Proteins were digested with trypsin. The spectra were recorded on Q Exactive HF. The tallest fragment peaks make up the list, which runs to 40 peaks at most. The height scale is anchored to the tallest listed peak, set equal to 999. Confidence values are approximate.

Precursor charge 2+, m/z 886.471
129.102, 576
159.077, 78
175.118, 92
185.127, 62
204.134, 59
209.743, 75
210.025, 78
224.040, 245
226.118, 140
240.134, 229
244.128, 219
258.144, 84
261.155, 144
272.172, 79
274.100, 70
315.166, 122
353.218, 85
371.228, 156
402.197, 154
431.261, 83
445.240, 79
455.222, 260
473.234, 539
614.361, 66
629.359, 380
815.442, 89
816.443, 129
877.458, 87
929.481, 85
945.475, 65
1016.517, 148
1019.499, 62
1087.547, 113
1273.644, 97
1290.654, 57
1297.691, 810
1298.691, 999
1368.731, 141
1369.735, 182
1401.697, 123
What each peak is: y1-18 (129.102); y7 (629.359); b2-18 (240.134); y3-17 (244.128); b3 (371.228); internal STVN (402.197); y3 (261.155); y15 (1401.697); internal TVN (315.166); y13 (1273.644); y8 (815.442); parent-18^2 (877.458); y9 (929.481); b3-18 (353.218); b2 (258.144); y5 (431.261); y2 (204.134)
Sequences that fit:
1) EKIGAGSTVNWPTGLGGK (99%)
Modified residues: none; Theoretical neutral mass: 1770.9264 Da; Intensity explained: 38%; Backbone bonds with an ion: 9 of 17; Residues whose order the peaks leave open: E1-K2, G4-A5, G6-V9, P12-T13, G14-L15, G17-K18